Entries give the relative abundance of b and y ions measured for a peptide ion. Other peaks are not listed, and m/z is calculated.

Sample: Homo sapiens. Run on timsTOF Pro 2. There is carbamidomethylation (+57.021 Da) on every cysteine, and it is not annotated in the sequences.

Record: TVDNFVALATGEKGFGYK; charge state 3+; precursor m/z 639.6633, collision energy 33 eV
577.26|100.00 [b(5)] 699.38|83.59 [y(6)] 571.29|79.10 [y(5)] 860.45|70.17 [b(8)] 885.45|68.65 [y(8)]
801.42|62.70 [y(15)^2] 1170.62|62.70 [y(11)] 986.49|61.18 [y(9)] 529.27|44.78 [y(10)^2] 585.81|40.31 [y(11)^2]
310.18|38.79 [y(2)] 1057.53|37.30 [y(10)] 858.93|34.33 [y(16)^2] 1241.65|16.42 [y(12)] 1340.72|16.42 [y(13)]
621.33|14.93 [y(12)^2] 670.86|14.93 [y(13)^2]

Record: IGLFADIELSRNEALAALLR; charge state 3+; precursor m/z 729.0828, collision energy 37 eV
1036.58|100.00 [y(19)^2] 663.90|63.87 [y(12)^2] 842.47|59.72 [y(15)^2] 728.42|45.83 [y(13)^2] 1008.07|42.36 [y(18)^2]
951.53|38.89 [y(17)^2] 607.35|29.17 [y(11)^2] 784.96|25.00 [y(14)^2] 877.99|17.36 [y(16)^2] 284.20|15.28 [b(3)]
656.45|15.28 [y(6)] 970.57|15.28 [y(9)] 472.32|7.64 [y(4)] 401.29|6.95 [y(3)]

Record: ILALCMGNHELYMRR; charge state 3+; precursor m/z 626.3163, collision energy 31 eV
653.81|100.00 [y(10)^2] 790.37|92.58 [y(12)^2] 733.83|82.71 [y(11)^2] 227.18|62.94 [b(2)] 588.29|62.94 [y(9)^2]
825.89|55.57 [y(13)^2] 882.43|39.50 [y(14)^2]

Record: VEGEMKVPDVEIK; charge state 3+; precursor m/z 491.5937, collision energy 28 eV
229.12|100.00 [b(2)] 603.33|93.02 [y(5)] 488.31|90.67 [y(4)] 700.39|90.67 [y(6)] 493.24|77.93 [b(9)^2]
546.22|77.93 [b(5)] 389.24|74.41 [y(3)] 687.35|56.98 [y(12)^2] 799.46|44.19 [y(7)] 1058.59|31.40 [y(9)]
387.20|29.08 [b(7)^2] 260.20|27.91 [y(2)] 622.83|26.73 [y(11)^2] 927.55|24.41 [y(8)] 674.32|15.11 [b(6)]
985.47|11.63 [b(9)]

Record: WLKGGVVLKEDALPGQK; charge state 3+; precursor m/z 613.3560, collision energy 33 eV
728.39|100.00 [y(7)] 769.95|85.45 [y(15)^2] 985.53|75.73 [y(9)] 275.17|73.78 [y(2)] 485.29|66.02 [b(4)]
613.37|64.06 [y(6)] 648.88|57.28 [y(12)^2] 428.27|52.44 [b(3)] 613.35|52.44 [b(11)^2] 648.87|49.51 [b(12)^2]
542.33|44.65 [y(5)] 826.49|40.77 [y(16)^2] 705.41|37.87 [b(13)^2] 705.90|33.98 [y(14)^2] 429.25|25.24 [y(4)]
493.27|25.24 [y(9)^2] 981.62|24.27 [b(9)] 1110.67|24.27 [b(10)] 853.53|19.42 [b(8)] 1098.62|13.59 [y(10)]
857.44|11.65 [y(8)] 555.84|9.71 [b(10)^2] 641.38|9.71 [b(6)] 1197.68|9.71 [y(11)]

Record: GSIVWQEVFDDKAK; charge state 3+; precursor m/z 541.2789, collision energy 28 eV
951.48|100.00 [y(8)] 633.31|83.35 [y(10)^2] 258.14|46.29 [b(3)] 461.27|37.96 [y(4)] 682.85|37.96 [y(11)^2]
822.44|30.57 [y(7)] 1079.54|25.00 [y(9)] 723.37|11.11 [y(6)] 576.30|9.26 [y(5)]

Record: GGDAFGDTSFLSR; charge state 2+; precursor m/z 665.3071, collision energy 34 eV
882.43|100.00 [y(8)] 1029.50|60.69 [y(9)] 710.38|59.52 [y(6)] 825.41|48.80 [y(7)] 609.34|38.09 [y(5)]
620.23|25.00 [b(7)] 1100.54|11.90 [y(10)]